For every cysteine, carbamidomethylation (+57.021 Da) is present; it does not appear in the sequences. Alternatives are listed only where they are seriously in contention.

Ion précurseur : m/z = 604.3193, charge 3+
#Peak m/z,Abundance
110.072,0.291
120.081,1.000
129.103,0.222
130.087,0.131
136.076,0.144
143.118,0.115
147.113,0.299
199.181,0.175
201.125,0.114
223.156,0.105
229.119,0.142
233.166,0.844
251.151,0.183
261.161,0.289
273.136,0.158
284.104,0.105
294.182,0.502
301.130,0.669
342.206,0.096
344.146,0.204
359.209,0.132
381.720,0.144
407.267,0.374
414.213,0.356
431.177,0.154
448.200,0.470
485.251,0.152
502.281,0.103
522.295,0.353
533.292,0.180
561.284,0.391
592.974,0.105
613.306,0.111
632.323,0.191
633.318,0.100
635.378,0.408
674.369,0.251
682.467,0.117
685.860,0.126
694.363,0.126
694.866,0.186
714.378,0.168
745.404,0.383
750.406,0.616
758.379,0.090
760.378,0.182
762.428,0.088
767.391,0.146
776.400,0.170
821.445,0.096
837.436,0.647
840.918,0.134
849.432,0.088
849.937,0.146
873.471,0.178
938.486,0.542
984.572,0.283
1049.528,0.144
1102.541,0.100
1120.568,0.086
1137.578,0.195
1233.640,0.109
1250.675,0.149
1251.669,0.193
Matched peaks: y1 +K 147.113; y2 +F 294.182; y3 +L 407.267; y4 +D 522.295; y5 +L 635.378; y6 +D 750.406; y7 +S 837.436; y8 +T 938.486; y10 +AQ 1137.578; y11 +L 1250.675; y12(2+) +H 694.363; y14(2+) +FY 849.432; b2 +LF 261.161; b4 +YH 561.284; b5 +L 674.369; b6 +A 745.404; b7 +Q 873.471; y1-H2O 129.103; y1-NH3 130.087; y9-NH3 1049.528; y11-NH3 1233.640; y12-NH3(2+) 685.860; y13-NH3(2+) 767.391; y14-NH3(2+) 840.918; a2 233.166; a4 533.292; DL-CO internal 201.125; HL-CO internal 223.156; DL internal 229.119; HL internal 251.151; YH-CO internal 273.136; YH internal 301.130; LDL internal 342.206; DLD internal 344.146; YHL internal 414.213; SDLD internal 431.177; FYH internal 448.200; YHLA internal 485.251; imm. H 110.072; imm. F 120.081; imm. Y 136.076; y12(2+) isotope 694.866; y14(2+) isotope 849.937; y11 isotope 1251.669
Matches:
  LFYHLAQTSDLDLFK (confidence 99%)
Modifications: none; Chemical formula: C86H127N19O24; Precursor error: +3.3 ppm; Matched intensity: 83%; Source protein: Protocadherin alpha-C2 (PCDHAC2, Q9Y5I4); Protein positions: 620-634; Neutral mass: 1809.936 Da; Residues the ladder does not order: none

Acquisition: Sample: Homo sapiens. Peptide fragmentation: HCD.